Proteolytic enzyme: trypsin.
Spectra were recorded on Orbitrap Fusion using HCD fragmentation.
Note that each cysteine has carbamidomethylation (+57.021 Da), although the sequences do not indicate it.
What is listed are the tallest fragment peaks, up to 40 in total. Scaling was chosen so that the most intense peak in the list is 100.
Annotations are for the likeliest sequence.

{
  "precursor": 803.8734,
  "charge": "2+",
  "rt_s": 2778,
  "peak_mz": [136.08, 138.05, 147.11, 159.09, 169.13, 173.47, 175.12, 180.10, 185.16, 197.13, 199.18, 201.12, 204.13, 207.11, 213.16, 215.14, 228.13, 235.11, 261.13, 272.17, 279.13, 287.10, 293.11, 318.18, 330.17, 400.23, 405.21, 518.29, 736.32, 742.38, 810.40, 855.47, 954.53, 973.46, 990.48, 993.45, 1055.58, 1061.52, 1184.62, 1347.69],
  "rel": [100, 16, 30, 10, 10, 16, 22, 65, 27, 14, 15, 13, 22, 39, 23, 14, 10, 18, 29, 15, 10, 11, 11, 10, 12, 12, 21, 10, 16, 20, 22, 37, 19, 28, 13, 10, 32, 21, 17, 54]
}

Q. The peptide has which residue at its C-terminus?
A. Lysine (K).

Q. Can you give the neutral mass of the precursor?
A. Subtract 1.00728 from the m/z and multiply the result by 2: 1605.732 Da.

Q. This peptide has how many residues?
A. The peptide is 14 residues long.

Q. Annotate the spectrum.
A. y_1 147.11 | y_2 204.13 | y_3 318.18 | y_4 405.21 | y_5 518.29 | y_7 810.40 | y_8 973.46 | b_2 235.11 | a_2 207.11 | internal DGN 287.10 | internal EIS 330.17 | Imm-Y 136.08

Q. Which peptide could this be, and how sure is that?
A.
* YADGNLYYEISNGK (99%)

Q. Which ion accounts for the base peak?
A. Identity of m/z 136.08: Imm-Y - the immonium ion of tyrosine.

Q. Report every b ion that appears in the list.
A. b2.

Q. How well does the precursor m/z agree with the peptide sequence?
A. With a calculated m/z of 803.8728, the error comes to +0.7 ppm.

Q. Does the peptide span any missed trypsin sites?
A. None.